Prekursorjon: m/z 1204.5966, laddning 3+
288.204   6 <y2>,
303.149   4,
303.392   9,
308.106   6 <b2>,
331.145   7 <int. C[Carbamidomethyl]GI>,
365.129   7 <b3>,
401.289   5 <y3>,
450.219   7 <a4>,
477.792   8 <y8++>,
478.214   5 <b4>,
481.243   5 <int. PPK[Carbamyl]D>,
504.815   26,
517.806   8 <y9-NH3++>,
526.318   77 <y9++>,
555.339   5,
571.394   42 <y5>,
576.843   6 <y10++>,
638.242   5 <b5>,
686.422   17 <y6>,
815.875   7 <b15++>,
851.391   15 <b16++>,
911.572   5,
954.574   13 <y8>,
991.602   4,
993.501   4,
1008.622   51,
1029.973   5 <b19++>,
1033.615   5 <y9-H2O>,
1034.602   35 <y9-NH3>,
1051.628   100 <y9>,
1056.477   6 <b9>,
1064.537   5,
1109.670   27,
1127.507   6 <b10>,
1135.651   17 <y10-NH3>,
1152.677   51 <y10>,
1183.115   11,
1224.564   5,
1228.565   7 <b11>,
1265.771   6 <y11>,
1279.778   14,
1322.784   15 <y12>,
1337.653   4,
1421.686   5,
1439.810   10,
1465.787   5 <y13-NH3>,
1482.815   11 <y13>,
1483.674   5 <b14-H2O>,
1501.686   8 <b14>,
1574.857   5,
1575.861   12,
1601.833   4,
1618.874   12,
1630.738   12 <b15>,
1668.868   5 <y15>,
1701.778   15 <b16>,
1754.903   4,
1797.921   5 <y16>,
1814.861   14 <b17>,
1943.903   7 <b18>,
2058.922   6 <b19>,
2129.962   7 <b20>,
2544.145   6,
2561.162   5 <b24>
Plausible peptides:
  FC[Carbamidomethyl]GIC[Carbamidomethyl]PIAHATSSVEAIEDAC[Carbamidomethyl]GITPPK[Carbamyl]DGLLLR 90%
PTMs: carbamidomethylation on C2, carbamidomethylation on C5, carbamidomethylation on C21 and carbamylation on K27
Share of listed intensity explained: 72%
Bonds covered: 23 of 32
Precursor neutral mass: 3610.768 Da
Residues the ladder does not order: F1-C2, P6-H9, S12-V14, P26-K27, G29-L30, L32-R33

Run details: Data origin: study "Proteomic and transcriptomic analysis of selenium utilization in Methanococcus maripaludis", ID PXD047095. The sample material stems from Methanococcus maripaludis. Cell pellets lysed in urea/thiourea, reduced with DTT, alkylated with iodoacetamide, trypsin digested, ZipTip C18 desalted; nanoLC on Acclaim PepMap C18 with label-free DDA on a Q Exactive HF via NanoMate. Recorded for this sample: strain: JJ (DSM 2067); genome: CP026606; material: cells; medium: McSe medium. Protease: trypsin. These are HCD spectra.